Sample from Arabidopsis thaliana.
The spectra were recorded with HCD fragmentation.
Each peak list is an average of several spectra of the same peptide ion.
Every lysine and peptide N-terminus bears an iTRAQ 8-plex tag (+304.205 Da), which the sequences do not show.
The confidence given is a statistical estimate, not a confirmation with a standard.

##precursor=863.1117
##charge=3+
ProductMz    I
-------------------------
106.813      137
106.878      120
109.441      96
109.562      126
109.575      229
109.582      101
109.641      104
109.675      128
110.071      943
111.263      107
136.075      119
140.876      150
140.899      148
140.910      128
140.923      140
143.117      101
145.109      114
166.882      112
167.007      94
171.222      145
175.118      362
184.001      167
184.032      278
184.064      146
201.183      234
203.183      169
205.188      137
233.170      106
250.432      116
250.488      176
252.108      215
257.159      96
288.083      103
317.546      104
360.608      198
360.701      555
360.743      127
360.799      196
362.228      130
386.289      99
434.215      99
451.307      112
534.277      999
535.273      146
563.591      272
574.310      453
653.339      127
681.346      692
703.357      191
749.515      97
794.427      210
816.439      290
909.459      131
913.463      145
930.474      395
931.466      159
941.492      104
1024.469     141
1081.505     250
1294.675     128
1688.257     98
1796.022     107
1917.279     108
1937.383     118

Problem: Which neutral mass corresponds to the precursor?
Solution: 2586.313 Da, found by subtracting 1.00728 from the m/z and multiplying the difference by 3.

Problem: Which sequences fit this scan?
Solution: GGDFIDDGLVGGIHNIEGGWVR [99%]

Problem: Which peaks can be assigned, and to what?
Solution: 110.071: imm. H; 175.118: y1; 252.108: internal-HN; 257.159: y2-NH3; 288.083: internal-DDG; 362.228: b1; 534.277: b3; 535.273: b3 M+1; 574.310: y5; 681.346: b4; 703.357: y6; 794.427: b5; 816.439: y7; 909.459: b6; 913.463: y8-NH3; 930.474: y8; 931.466: y8 M+1; 1024.469: b7; 1081.505: b8; 1294.675: y12

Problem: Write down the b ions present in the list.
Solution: b1, b3, b4, b5, b6, b7 and b8.

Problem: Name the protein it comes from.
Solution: Amidophosphoribosyltransferase 2, chloroplastic (ASE2, Q9STG9), residues 540 to 561.

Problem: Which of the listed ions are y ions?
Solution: y1, y5, y6, y7, y8 and y12.